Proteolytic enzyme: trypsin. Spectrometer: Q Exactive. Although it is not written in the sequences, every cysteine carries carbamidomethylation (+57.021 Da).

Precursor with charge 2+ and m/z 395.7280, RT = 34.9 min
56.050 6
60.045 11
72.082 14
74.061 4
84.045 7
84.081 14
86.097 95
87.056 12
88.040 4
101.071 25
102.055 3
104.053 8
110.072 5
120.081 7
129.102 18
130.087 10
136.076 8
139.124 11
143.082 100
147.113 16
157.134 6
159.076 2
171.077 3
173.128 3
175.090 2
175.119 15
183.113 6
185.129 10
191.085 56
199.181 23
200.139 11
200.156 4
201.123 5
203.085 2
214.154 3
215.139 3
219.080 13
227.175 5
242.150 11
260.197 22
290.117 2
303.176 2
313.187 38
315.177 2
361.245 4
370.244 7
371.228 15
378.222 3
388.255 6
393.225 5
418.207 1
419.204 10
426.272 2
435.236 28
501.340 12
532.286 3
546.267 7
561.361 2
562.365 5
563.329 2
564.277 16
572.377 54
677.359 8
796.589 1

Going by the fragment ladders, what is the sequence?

With m/z 395.7280 and charge 2+, the precursor has a neutral mass of 789.441 Da.

The y ladder begins at 19.018 (water plus a proton) and is read from the C-terminus:
y1 147.113: +128.095 = K
y2 260.197: +113.084 = L/I
y3 388.255: +128.058 = Q
y4 501.340: +113.085 = L/I
y5 572.377: +71.037 = A
Last y ion to MH+: 218.07 = a mass that would fit A + M(+15.99), or M + S

b series | from N-terminus | start H+ (1.007):
b2 219.080: +218.073 = a mass that would fit A + M(+15.99), or M + S
b3 290.117: +71.037 = A

What the steps support is <gap 218.073>ALQLK; they leave the rest open. Any L could be I.

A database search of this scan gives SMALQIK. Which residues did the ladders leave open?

The gap of 218.073 is SM, calculated 218.073.
The whole peptide comes to 789.442 Da, against 789.441 measured.

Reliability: confident, 99%
Peak identities:
147.113,y1
260.197,y2
388.255,y3
501.340,y4
572.377,y5
219.080,b2
290.117,b3
129.102,y1-18
130.087,y1-17
370.244,y3-18
371.228,y3-17
60.045,a1
191.085,a2
313.187,int(ALQ)
426.272,int(ALQI)
84.045,imm. Q-17
84.081,imm. K-17
86.097,imm. L/I
101.071,imm. Q
104.053,imm. M